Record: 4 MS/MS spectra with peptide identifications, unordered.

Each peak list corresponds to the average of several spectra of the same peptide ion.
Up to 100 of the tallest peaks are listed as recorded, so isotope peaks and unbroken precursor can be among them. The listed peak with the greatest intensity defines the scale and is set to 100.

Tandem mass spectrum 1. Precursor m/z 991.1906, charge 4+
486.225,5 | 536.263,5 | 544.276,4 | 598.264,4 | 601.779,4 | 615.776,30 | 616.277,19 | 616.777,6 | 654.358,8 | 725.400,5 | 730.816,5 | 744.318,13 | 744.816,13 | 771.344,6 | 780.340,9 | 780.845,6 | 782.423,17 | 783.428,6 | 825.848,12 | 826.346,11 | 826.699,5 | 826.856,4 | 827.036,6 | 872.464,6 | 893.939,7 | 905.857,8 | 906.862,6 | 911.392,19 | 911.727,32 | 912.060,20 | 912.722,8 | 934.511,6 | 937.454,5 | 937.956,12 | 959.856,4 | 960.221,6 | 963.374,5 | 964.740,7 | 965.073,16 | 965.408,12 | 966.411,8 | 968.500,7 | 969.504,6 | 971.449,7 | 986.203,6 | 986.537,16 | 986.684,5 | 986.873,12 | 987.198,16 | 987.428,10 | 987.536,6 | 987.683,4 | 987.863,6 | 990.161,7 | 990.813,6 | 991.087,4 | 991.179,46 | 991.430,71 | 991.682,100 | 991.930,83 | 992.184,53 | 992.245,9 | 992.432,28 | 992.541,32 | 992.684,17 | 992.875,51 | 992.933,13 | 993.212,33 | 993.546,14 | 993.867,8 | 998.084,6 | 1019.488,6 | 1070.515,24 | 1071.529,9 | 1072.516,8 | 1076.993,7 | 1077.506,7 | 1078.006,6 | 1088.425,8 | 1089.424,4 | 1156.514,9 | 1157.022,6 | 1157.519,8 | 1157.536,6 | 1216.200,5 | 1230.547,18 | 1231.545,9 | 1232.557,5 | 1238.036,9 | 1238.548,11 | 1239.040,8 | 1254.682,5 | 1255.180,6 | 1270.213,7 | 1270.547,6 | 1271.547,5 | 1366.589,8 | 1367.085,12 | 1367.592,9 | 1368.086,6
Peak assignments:
654.358  y5
725.400  y6
782.423  y7
968.500  y8
893.939  y15++
937.454  y16++
1156.514  y19++
771.344  y19+++
1238.036  y20++
1366.589  y22++
911.392  y22+++
964.740  y23+++
971.449  b10
486.225  b10++
1070.515  b11
1230.547  b12
615.776  b12++
744.318  b14++
825.848  b15++
905.857  b16++
963.374  b17++
1088.425  b19++
986.684  prec-H2O++++
991.179  prec++++
616.277  b12++ 13C
616.777  b12++ 13C2
744.816  b14++ 13C
783.428  y7 13C
826.346  b15++ 13C
826.856  b15++ 13C2
911.727  y22+++ 13C
912.060  y22+++ 13C2
965.073  y23+++ 13C
965.408  y23+++ 13C2
969.504  y8 13C
991.430  prec++++ 13C
991.682  prec++++ 13C2
991.930  prec++++ 13C3
1071.529  b11 13C
1072.516  b11 13C2
1157.022  y19++ 13C
1157.519  y19++ 13C2
1157.536  y19++ 13C2
1231.545  b12 13C
1232.557  b12 13C2
1238.548  y20++ 13C
1239.040  y20++ 13C2
1367.085  y22++ 13C
1367.592  y22++ 13C2
1368.086  y22++ 13C3
Top hit: GPYSSSLHAAVC[+57.0215]PC[+57.0215]YC[+57.0215]DYSGYQDELLWGAAWLHK, probability 0.90
Intensity explained: 60%

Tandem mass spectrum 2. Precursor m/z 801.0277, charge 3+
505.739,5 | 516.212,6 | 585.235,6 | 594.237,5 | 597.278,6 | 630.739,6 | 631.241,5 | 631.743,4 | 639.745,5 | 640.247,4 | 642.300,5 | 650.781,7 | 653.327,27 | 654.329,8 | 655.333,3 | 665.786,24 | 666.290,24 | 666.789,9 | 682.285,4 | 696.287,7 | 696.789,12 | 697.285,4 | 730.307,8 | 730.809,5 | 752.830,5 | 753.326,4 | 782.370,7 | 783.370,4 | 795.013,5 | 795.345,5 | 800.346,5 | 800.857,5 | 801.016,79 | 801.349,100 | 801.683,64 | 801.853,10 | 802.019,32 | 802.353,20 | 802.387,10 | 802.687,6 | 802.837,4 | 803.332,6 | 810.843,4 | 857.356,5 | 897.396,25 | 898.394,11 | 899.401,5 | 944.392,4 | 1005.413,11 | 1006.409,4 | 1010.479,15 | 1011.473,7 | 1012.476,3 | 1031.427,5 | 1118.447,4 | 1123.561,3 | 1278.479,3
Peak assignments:
653.327  y6
782.370  y7
897.396  y8
1010.479  y9
505.739  y9++
1123.561  y10
642.300  y11++
857.356  b8
944.392  b9
1031.427  b10
516.212  b10++
1118.447  b11
1278.479  b12
639.745  b12++
696.287  b13++
752.830  b14++
630.739  b12-H2O++
795.013  prec-H2O+++
801.016  prec+++
631.241  b12-H2O++ 13C
631.743  b12-H2O++ 13C2
640.247  b12++ 13C
654.329  y6 13C
655.333  y6 13C2
696.789  b13++ 13C
697.285  b13++ 13C2
753.326  b14++ 13C
783.370  y7 13C
795.345  prec-H2O+++ 13C
801.349  prec+++ 13C
801.683  prec+++ 13C2
802.019  prec+++ 13C3
898.394  y8 13C
899.401  y8 13C2
1011.473  y9 13C
1012.476  y9 13C2
Top hit: GQRPSTDDSSSC[+57.0215]IIDEPGSQHK, probability 0.90
Intensity explained: 73%

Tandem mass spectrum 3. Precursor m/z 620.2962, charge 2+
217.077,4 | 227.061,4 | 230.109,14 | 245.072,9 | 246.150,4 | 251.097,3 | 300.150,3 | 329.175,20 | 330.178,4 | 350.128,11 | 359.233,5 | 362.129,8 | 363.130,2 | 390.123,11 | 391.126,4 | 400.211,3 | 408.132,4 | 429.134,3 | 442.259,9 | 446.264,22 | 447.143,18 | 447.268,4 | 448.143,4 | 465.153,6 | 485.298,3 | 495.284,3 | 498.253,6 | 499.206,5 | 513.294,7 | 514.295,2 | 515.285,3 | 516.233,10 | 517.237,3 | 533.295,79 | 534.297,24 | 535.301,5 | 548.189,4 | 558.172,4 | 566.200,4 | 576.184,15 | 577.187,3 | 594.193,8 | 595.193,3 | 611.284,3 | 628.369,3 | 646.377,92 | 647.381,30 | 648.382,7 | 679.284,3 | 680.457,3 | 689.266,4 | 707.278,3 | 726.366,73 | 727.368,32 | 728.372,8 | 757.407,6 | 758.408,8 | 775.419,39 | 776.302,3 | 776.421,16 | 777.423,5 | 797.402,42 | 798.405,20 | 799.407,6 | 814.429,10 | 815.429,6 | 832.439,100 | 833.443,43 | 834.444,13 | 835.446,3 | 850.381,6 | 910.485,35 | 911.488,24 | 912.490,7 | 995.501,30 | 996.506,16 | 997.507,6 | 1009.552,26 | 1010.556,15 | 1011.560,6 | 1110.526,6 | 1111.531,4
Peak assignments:
246.150  y2
359.233  y3
446.264  y4
533.295  y5
646.377  y6
775.419  y7
832.439  y8
995.501  y9
498.253  y9++
1110.526  y10
245.072  b2
408.132  b3
465.153  b4
594.193  b5
707.278  b6
515.285  y5-H2O
628.369  y6-H2O
757.407  y7-H2O
814.429  y8-H2O
227.061  b2-H2O
390.123  b3-H2O
447.143  b4-H2O
576.184  b5-H2O
689.266  b6-H2O
776.302  b7-H2O
217.077  a2
566.200  a5
679.284  a6
611.284  prec-H2O++
300.150  GEL internal
350.128  YGE internal
391.126  b3-H2O 13C
447.268  y4 13C
448.143  b4-H2O 13C
534.297  y5 13C
535.301  y5 13C2
577.187  b5-H2O 13C
595.193  b5 13C
647.381  y6 13C
648.382  y6 13C2
776.421  y7 13C
777.423  y7 13C2
815.429  y8-H2O 13C
833.443  y8 13C
834.444  y8 13C2
835.446  y8 13C3
996.506  y9 13C
997.507  y9 13C2
1111.531  y10 13C
Top hit: EDYGELSSIAR, probability 0.99
Intensity explained: 63%

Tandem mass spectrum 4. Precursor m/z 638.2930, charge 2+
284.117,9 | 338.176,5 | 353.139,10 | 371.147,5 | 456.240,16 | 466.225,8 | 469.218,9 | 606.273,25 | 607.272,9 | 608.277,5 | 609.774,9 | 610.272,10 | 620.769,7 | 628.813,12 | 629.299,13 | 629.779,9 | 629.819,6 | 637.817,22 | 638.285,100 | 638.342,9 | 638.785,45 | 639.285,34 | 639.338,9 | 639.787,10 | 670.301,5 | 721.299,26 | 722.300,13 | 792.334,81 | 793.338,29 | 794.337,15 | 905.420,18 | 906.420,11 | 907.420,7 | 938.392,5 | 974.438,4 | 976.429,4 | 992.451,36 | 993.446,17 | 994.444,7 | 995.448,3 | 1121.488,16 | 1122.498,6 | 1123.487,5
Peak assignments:
338.176  y2
469.218  y3
606.273  y4
721.299  y5
792.334  y6
905.420  y7
992.451  y8
1121.488  y9
609.774  y10++
284.117  b3
371.147  b4
670.301  b7
938.392  b9
974.438  y8-H2O
353.139  b4-H2O
466.225  b5-H2O
629.779  prec-NH3++
638.285  prec++
607.272  y4 13C
608.277  y4 13C2
610.272  y10++ 13C
638.785  prec++ 13C
639.285  prec++ 13C2
639.787  prec++ 13C3
722.300  y5 13C
793.338  y6 13C
794.337  y6 13C2
906.420  y7 13C
907.420  y7 13C2
993.446  y8 13C
994.444  y8 13C2
995.448  y8 13C3
1122.498  y9 13C
1123.487  y9 13C2
Top hit: GPESIADHMYR, probability 0.99
Intensity explained: 86%

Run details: Material from Zea mays was analysed. Peptides were fragmented with CID.